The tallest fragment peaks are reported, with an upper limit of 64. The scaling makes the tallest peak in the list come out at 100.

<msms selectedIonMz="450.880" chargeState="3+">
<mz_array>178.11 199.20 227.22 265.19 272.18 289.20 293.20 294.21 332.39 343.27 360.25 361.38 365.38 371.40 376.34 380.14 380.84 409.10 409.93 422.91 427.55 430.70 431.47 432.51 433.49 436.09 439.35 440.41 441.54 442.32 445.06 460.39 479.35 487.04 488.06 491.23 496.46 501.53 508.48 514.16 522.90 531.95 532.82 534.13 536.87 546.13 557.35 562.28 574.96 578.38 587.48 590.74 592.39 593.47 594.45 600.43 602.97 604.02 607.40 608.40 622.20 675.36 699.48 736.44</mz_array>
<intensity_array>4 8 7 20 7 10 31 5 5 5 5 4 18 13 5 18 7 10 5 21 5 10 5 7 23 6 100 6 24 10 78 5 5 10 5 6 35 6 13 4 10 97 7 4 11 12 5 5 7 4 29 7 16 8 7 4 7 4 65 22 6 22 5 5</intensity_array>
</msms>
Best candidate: C(+57.02)QAFDHFLANK
ID confidence: very high, 99%
Mods: carbamidomethylation on C1; Theoretical neutral mass: 1349.6187 Da; Share of listed intensity explained: 30%; Cleavages seen: 7 of 10; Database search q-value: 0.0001; Residues the ladder does not order: C1-Q2, F7-A9
Fragment matches: y9++ (531.95); y8++ (496.46); y7++ (422.91); y6++ (365.38); b6++ (380.14); y5+ (592.39); b6-H2O++ (371.40); b9++ (546.13); b9-H2O++ (536.87); b2+ (289.20); y5+ 13C (593.47); b10++ (602.97); b5+ (622.20); b3+ (360.25)

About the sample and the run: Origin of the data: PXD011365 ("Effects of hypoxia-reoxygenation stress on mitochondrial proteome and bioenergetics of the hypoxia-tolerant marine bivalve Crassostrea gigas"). Organism of origin: Magallana gigas. Experimental condition: material: gill mitochondria; extract: phosphoprotein-enriched mitochondrial proteins. Digestion enzyme: trypsin. Fragment m/z values are accurate only to about 0.5.